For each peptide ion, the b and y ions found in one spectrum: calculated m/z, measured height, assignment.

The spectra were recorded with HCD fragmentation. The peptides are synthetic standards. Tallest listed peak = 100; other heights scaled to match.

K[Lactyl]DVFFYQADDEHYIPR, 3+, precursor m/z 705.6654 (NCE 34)
175.119 36 y1
272.172 68 y2
316.150 100 b2
343.193 6 y5^2
385.256 29 y3
407.714 3 y6^2
415.219 77 b3
465.227 4 y7^2
522.741 7 y8^2
548.319 33 y4
558.259 6 y9^2
622.289 4 y10^2
685.378 38 y5
703.820 20 y11^2
777.355 19 y12^2
814.421 30 y6
850.889 8 y13^2
900.423 3 y14^2
929.448 27 y7
1044.474 44 y8
1115.512 71 y9
1243.570 37 y10
1406.634 34 y11
1553.702 8 y12

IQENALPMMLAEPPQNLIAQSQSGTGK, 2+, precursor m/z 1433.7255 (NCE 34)
242.150 18 b2
371.193 10 b3
449.235 10 y5
556.273 39 b5
664.326 21 y7
792.385 9 y8
863.422 29 y9
976.506 20 y10
1203.633 10 y12
1525.797 100 y15

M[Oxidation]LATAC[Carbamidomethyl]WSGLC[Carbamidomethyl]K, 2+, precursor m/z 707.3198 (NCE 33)
147.113 31 y1
261.127 100 b2
332.164 71 b3
433.212 7 b4
477.249 10 y4

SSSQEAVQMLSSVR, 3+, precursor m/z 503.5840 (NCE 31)
175.071 10 b2
175.119 41 y1
224.629 1 y4^2
274.187 8 y2
281.171 1 y5^2
361.219 17 y3
390.162 4 b4
410.721 6 y7^2
448.251 100 y4
495.774 5 y9^2
519.205 7 b5
561.336 68 y5
590.242 28 b6
689.310 13 b7
692.376 49 y6
817.369 7 b8
820.435 29 y7
919.503 5 y8
948.409 2 b9
990.540 1 y9
1119.583 2 y10

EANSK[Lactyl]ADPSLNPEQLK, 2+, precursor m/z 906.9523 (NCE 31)
147.113 10 y1
201.087 11 b2
260.197 7 y2
315.130 11 b3
388.255 4 y3
402.162 8 b4
513.285 2 y9^2
517.298 5 y4
602.278 9 b5
614.351 62 y5
673.315 2 b6
706.375 1 y12^2
728.394 27 y6
749.891 1 y13^2
788.342 4 b7
841.478 8 y7
842.431 1 y15^2
928.510 4 y8
1025.563 100 y9
1085.511 1 b10
1140.589 33 y10
1199.554 1 b11
1211.627 32 y11
1411.743 5 y12
1498.775 1 y13
1612.818 1 y14
1666.792 1 b15

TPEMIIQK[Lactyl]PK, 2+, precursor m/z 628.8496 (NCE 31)
147.113 30 y1
199.108 100 b2
244.166 36 y2
328.150 56 b3
343.216 13 y5^2
444.282 41 y3
459.191 37 b4
465.278 5 y7^2
572.275 12 b5
572.340 27 y4
578.326 67 y9^2
685.424 47 y5
798.508 46 y6
929.549 55 y7
1013.534 4 b8
1058.591 38 y8
1155.644 5 y9